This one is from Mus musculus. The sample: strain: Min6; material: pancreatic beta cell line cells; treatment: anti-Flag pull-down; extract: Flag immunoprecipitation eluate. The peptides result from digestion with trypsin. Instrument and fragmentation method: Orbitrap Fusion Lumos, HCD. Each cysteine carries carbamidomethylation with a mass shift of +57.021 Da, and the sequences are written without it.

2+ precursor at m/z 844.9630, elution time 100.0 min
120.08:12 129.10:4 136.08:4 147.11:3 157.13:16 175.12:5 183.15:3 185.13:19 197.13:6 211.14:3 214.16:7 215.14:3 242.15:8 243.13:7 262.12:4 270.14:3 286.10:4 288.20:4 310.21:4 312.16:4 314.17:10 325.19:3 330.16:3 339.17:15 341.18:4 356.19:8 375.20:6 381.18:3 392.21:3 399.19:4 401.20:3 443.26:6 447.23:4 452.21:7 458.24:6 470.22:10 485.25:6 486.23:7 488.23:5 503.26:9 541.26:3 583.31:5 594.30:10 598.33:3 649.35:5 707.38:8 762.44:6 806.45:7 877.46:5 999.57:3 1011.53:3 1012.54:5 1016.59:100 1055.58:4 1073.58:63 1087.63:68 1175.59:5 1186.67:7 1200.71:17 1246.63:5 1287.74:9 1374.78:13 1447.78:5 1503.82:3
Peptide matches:
  QLNFIPVDLGSLSSAK [confident]
Modifications: none
Share of listed intensity explained: 32%
Bonds covered: 9 of 15
Annotated peaks: y11 1073.58, b3-NH3 339.17, Imm-F 120.08, b4 503.26, b2 242.15, b3 356.19, y12 1186.67, a2 214.16, b4-NH3 486.23, y8 762.44, int(LNF) 375.20, b4-H2O 485.25, y14 1447.78, y9 877.46, y7 649.35, int(PVD) 312.16, int(IPV) 310.21, y1-H2O 129.10, y11-H2O 1055.58, b5-H2O 598.33, y1 147.11, y4 392.21
Apparently also in the isolation window: ALESSIAPIVIFASNR (2+, m/z 844.47): y1 175.12, b2 185.13, b3 314.17, b4 401.20, y4 447.23, b5 488.23, y5 594.30, y6 707.38, y7 806.45, y9 1016.59, y10 1087.63, y11 1200.71, y12 1287.74, y13 1374.78, y14 1503.82